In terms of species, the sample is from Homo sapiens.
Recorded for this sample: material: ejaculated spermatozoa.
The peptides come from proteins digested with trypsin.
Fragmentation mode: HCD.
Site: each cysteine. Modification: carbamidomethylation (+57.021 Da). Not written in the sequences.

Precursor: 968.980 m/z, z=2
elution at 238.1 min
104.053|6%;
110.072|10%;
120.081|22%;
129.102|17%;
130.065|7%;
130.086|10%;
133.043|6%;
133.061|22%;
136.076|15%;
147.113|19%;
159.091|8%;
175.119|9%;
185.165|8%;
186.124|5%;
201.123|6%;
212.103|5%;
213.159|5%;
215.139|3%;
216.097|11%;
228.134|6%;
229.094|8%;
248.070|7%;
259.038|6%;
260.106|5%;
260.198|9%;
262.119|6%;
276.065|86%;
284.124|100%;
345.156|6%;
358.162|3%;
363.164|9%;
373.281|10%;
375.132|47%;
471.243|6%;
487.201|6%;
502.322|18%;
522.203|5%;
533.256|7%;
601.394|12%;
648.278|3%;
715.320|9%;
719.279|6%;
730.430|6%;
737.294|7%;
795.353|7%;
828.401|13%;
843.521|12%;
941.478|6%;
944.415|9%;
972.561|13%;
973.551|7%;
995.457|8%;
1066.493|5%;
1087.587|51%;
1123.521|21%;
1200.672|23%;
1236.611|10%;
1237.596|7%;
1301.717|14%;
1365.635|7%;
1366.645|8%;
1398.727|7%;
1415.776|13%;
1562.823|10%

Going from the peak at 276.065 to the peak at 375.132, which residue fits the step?
A difference of 99.067 is observed; it matches valine (V), residue mass 99.068.

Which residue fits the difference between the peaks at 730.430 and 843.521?
A residue mass of 113.084, that of leucine or isoleucine (L/I), matches the observed gap of 113.091.

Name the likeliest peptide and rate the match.
DCVFNTLN[+0.9840]ELEVELLK [0.99]

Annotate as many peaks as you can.
276.065 -> b2, 1087.587 -> y9, 375.132 -> b3, 1200.672 -> y10, 120.081 -> immonium F, 147.113 -> y1, 502.322 -> y4, 129.102 -> y1-H2O, 1301.717 -> y11, 972.561 -> y8, 1415.776 -> y12, 843.521 -> y7, 601.394 -> y5, 216.097 -> internal NT, 373.281 -> y3, 1562.823 -> y13, 130.086 -> y1-NH3, 260.198 -> y2, 363.164 -> internal FNT, 248.070 -> a2, 1398.727 -> y12-NH3, 737.294 -> b6, 262.119 -> internal FN, 345.156 -> internal FNT-H2O, 487.201 -> internal N[+0.9840]ELE, 471.243 -> internal LN[+0.9840]EL, 133.043 -> immonium C(cam), 730.430 -> y6, 719.279 -> b6-H2O, 522.203 -> b4, 260.106 -> internal CV, 215.139 -> internal TL, 358.162 -> internal LN[+0.9840]E

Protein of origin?
Protein FAM209B (FAM209B, Q5JX69), residues 110 to 125.

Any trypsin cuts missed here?
No site was missed.